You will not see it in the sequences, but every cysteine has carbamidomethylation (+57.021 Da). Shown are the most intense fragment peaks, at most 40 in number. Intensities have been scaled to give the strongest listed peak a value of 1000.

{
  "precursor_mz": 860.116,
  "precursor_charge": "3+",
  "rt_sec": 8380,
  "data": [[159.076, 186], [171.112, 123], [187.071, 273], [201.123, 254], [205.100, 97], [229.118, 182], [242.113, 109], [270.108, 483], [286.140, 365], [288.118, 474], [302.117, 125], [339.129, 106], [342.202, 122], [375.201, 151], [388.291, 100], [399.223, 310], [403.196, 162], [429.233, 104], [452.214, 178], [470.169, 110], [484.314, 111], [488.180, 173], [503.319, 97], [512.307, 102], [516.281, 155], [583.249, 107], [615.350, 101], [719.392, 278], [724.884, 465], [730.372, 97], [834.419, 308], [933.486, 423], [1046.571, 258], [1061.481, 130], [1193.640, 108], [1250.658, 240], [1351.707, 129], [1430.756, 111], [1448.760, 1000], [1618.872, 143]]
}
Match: DATMSILDIGLPTGFIVDTDDLKK [near certain, 99%]
Chemical formula: C114H188N26O39S; Calculated mass: 2577.3248 Da; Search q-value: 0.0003; Protein: Complement C3 (LOC106605128, A0ABM3ETF7); Protein's organism: Salmo salar; Neutral mass: 2577.326 Da
Fragment annotation: 159.08 is a_2, 171.11 is internal IG, 187.07 is b_2, 201.12 is internal SI, 229.12 is internal LD, 270.11 is b_3-H2O, 286.14 is internal DIG, 288.12 is b_3, 342.20 is internal ILD, 388.29 is y_3, 399.22 is internal LDIG, 403.20 is internal PTGF, 429.23 is internal SILD, 488.18 is b_5-H2O, 503.32 is y_4, 516.28 is internal PTGFI, 615.35 is internal PTGFIV, 719.39 is y_6, 724.88 is y_13^2+, 834.42 is y_7, 933.49 is y_8, 1046.57 is y_9, 1193.64 is y_10, 1250.66 is y_11, 1351.71 is y_12, 1430.76 is y_13-H2O, 1448.76 is y_13, 1618.87 is y_15

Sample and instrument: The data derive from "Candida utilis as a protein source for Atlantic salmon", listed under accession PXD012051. Sample organism: Salmo salar. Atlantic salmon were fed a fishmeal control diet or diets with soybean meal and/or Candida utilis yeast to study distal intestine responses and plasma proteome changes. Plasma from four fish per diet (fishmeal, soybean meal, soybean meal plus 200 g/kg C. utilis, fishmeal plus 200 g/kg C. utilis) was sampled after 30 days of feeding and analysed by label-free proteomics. The sample: material: blood plasma. Enzyme used for proteolysis: trypsin. Instrument used: Q Exactive.